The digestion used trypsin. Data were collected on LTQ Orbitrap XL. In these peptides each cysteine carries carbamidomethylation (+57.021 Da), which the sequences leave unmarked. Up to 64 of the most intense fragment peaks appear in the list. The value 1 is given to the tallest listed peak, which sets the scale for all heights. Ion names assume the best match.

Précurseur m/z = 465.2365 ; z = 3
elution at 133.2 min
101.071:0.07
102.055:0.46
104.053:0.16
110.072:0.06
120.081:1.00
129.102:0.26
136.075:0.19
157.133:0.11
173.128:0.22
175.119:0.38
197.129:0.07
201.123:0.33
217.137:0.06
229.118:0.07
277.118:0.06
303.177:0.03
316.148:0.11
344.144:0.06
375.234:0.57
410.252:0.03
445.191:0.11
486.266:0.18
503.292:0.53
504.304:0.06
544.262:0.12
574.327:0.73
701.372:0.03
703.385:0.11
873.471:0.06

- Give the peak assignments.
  {"175.12": "y1+", "375.23": "y3+", "503.29": "y4+", "574.33": "y5+", "201.12": "b2+", "316.15": "b3+", "544.26": "b5+", "486.27": "y4-NH3+", "173.13": "a2+", "229.12": "int(DL)", "277.12": "int(FE)", "344.14": "int(DLD)", "445.19": "int(TDLD)", "101.07": "imm. Q", "102.06": "imm. E", "120.08": "imm. F"}

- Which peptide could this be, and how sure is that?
  VTDLDFEAQSIR [near certain]

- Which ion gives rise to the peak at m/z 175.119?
  At m/z 175.119: y1+, corresponding to the last residue (R), charge 1+.

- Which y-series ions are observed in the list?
  y1, y3, y4 and y5.

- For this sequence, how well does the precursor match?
  A theoretical m/z of 465.2368 puts the error at -0.6 ppm.